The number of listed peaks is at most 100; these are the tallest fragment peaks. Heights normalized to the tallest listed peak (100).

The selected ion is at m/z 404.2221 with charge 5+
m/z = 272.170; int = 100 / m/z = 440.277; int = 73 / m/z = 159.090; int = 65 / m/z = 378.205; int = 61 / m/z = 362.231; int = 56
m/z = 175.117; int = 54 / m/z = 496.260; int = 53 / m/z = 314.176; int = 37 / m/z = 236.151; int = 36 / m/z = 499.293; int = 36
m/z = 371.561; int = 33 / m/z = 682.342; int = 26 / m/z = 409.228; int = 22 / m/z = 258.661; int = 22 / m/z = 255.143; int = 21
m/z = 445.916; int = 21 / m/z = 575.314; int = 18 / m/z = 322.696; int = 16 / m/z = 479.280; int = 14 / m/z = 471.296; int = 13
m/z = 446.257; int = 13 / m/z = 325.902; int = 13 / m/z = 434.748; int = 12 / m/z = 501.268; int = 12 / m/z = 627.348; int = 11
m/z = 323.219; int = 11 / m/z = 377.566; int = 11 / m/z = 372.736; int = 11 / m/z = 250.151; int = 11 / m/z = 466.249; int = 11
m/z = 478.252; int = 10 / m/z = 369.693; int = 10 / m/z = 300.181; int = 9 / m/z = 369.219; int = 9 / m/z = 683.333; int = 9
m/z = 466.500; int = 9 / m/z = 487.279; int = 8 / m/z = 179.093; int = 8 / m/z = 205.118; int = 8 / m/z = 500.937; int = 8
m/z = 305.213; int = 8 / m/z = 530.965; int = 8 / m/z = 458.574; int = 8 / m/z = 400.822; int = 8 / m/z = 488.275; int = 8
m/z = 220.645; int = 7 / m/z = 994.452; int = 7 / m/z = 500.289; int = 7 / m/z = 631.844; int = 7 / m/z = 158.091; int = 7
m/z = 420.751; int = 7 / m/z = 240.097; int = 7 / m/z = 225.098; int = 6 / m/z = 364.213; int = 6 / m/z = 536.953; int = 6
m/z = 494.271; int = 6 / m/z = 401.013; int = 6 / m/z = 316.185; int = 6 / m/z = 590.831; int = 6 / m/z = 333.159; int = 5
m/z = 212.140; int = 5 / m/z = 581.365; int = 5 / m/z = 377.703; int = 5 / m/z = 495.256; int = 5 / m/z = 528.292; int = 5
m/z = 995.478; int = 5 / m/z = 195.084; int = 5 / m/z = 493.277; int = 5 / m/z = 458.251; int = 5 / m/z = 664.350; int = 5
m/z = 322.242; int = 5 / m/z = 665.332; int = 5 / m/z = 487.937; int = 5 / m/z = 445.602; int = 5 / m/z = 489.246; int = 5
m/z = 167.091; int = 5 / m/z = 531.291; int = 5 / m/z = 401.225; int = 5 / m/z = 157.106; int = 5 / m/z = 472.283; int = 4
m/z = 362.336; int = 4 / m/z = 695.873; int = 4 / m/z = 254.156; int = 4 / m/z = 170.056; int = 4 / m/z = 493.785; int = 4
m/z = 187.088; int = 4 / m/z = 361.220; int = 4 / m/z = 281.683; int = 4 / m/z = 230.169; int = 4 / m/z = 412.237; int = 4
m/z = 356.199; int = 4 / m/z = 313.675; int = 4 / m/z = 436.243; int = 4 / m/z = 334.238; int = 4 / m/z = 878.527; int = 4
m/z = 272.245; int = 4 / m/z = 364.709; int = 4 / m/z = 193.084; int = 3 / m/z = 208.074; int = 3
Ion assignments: 157.11 y1-18, 158.09 y1-17, 175.12 y1, 250.15 b2^2, 255.14 y2-17, 272.17 y2, 305.21 tag ion, 314.18 b3^2, 369.69 b4-17^2, 378.21 b4^2, 400.82 prec-17^5, 471.30 a2, 499.29 b2, 531.29 b8^3, 627.35 b3, 631.84 y8^2, 695.87 y9^2
Best candidate: [TMTpro]-HGQQC[Carbamidomethyl]LK[TMTpro]MPGPR - 85%
Modifications: a TMTpro tag on the N-terminus, carbamidomethylation on C5 and a TMTpro tag on K7 | Elemental formula: C74[13C]14H147N23[15N]4O22S2 | Calculated mass: 2016.1007 Da | Backbone bonds with an ion: 6 of 11 | Protein: Anoctamin-2 (ANO2, Q9NQ90) | Residues: 33-44 | Order taken from the database: H1-G2, C5-M8, P9-G10

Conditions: The study's record names Homo sapiens and Bos taurus. Sample conditions: strain: Expi293; material: cell line tryptic peptides; treatment: Tris quench. Digestion protease: trypsin. Mass spectrometer Orbitrap Ascend, fragmentation HCD.